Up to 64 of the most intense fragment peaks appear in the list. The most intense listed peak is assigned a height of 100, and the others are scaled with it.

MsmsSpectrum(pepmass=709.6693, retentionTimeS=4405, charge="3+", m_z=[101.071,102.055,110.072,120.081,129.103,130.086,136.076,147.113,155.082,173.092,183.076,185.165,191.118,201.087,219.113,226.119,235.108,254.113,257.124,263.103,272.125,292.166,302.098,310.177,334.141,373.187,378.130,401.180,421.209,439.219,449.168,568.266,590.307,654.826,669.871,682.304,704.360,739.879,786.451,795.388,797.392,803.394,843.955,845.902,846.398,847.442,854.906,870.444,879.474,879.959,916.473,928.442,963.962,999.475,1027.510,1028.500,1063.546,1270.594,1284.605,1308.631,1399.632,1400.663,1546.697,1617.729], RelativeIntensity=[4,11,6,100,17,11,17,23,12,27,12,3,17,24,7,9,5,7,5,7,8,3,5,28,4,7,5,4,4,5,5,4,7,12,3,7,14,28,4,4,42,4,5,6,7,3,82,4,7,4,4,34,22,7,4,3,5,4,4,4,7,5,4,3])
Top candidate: EAAFDDAVEERVINEEYK (99%)
Modifications: none
Calculated monoisotopic mass: 2125.9804 Da
Matched intensity: 83%
Bond coverage: 15 of 17
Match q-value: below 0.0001
Protein match: Histone-binding protein RBBP4 (Rbbp4, Q60972)
Protein positions: 5-22
Taxon: Mus musculus
Precursor neutral mass: 2125.986 Da
What each peak is: 120.081 = imm. F | 854.906 = y14(2+) | 797.392 = y13(2+) | 928.442 = y15(2+) | 739.879 = y12(2+) | 310.177 = y2 | 173.092 = a2 | 201.087 = b2 | 147.113 = y1 | 963.962 = y16(2+) | 191.118 = AF-CO internal | 136.076 = imm. Y | 129.103 = y1-H2O | 704.360 = y11(2+) | 183.076 = b2-H2O | 654.826 = y10(2+) | 130.086 = y1-NH3 | 102.055 = a1 | 272.125 = b3 | 263.103 = FD internal | 846.398 = y14-NH3(2+) | 254.113 = b3-H2O | 590.307 = y9(2+) | 999.475 = y17(2+) | 682.304 = y5 | 219.113 = AF internal | 845.902 = y14-H2O(2+) | 378.130 = FDD internal | 449.168 = AFDD internal | 439.219 = y3 | 302.098 = DDA internal | 235.108 = FD-CO internal | 401.180 = b4-H2O | 334.141 = AFD internal | 795.388 = y6 | 568.266 = y4 | 421.209 = y3-H2O | 292.166 = y2-H2O

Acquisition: In terms of species, the sample is from Mus musculus. Sample details: strain: C57BL/10J; extract: SDS lysate, MED FASP LysC and trypsin digest. Protease: trypsin. Spectra were recorded on Q Exactive HF using HCD fragmentation.